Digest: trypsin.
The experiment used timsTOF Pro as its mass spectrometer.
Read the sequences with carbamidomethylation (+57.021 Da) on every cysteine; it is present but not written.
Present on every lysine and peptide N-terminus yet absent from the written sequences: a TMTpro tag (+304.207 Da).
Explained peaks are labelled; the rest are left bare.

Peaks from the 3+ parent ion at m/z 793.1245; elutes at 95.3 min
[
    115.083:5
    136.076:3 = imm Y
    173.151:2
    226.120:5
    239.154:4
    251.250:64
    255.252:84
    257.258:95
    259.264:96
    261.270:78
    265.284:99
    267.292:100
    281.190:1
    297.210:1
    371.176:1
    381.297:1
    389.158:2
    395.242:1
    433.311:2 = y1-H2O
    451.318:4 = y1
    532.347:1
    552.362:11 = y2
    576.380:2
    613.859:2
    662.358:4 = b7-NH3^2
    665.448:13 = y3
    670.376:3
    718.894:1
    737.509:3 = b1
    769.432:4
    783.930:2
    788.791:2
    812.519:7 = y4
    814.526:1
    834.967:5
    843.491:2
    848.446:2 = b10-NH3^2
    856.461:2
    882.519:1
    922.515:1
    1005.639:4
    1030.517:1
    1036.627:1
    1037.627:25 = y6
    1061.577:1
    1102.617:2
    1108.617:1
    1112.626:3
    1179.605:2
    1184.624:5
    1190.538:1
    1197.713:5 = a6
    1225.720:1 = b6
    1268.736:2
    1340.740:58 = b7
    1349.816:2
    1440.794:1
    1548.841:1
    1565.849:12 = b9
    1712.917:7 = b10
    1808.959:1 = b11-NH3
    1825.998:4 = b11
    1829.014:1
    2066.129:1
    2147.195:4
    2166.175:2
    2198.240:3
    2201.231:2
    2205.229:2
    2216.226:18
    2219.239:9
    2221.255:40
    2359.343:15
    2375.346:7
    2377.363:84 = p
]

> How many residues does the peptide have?
Residue count: 13.

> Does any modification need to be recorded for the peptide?
No modification to report.

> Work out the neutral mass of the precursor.
Applying (m/z − 1.00728) × 3 yields 2376.352 Da.

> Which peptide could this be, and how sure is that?
KGPNGYDPQFITK 99%

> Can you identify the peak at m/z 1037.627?
The peak at m/z 1037.627 comes from y6, that is, the last 6 residues (PQFITK), charge 1+.